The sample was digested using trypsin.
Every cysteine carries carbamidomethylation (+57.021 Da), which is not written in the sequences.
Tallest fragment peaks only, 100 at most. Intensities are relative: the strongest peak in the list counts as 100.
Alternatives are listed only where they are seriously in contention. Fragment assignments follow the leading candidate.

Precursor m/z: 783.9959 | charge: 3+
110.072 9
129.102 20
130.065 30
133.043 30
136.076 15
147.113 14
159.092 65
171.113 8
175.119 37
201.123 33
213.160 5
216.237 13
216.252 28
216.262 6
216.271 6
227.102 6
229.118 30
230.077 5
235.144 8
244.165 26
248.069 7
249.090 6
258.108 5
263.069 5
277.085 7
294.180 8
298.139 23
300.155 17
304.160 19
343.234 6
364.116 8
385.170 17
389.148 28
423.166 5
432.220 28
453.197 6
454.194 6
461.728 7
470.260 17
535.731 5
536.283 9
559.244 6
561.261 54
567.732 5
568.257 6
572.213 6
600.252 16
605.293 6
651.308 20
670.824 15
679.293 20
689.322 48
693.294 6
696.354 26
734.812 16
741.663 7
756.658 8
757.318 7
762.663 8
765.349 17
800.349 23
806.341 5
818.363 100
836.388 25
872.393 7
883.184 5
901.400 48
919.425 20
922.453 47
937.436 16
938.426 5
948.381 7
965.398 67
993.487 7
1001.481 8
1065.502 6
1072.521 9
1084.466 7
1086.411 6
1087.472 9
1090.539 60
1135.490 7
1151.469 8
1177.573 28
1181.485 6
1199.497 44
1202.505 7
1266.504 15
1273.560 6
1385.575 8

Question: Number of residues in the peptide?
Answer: It contains 20 residues.

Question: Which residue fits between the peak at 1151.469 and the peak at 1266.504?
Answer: Subtraction gives 115.035, which matches the residue mass of aspartate (D) (115.027).

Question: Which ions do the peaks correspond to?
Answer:
175.119 → y1 +R
304.160 → y2 +E
432.220 → y3 +Q
561.261 → y4 +E
689.322 → y5 +Q
818.363 → y6 +E
965.398 → y7 +M(+15.99)
1151.469 → y8 +W
1266.504 → y9 +D
171.113 → b2 +IG
300.155 → b3 +E
536.283 → b5 +VH
651.308 → b6 +D
765.349 → b8 +GG
836.388 → b9 +A
937.436 → b10 +T
1084.466 → b11 +M(+15.99)
1199.497 → b12 +D
600.252 → b12^2+
1385.575 → b13 +W
693.294 → b13^2+
800.349 → y6-H2O
901.400 → y7-CH4SO
1087.472 → y8-CH4SO
567.732 → y8-NH3^2+
1202.505 → y9-CH4SO
919.425 → b10-H2O
1181.485 → b12-H2O
762.663 → precursor-CH4SO^3+
201.123 → EV-CO internal
229.118 → EV internal
230.077 → DGG internal
249.090 → TM(+15.99) internal
258.108 → EQ internal
263.069 → M(+15.99)D internal
277.085 → M(+15.99)E internal
364.116 → TM(+15.99)D internal
110.072 → Imm-H
159.092 → Imm-W

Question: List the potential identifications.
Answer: IGEVHDGGATM(+15.99)DWM(+15.99)EQEQER [99%]

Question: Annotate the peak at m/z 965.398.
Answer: The ion at m/z 965.398 is y7, corresponding to the last 7 residues (MEQEQER), charge 1+.

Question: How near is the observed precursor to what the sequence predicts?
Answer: That is an error of +0.9 ppm, since the calculated m/z is 783.9952.

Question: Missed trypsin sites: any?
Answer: The peptide contains none.

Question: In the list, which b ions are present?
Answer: b2, b3, b5, b6, b8, b9, b10, b11, b12 and b13.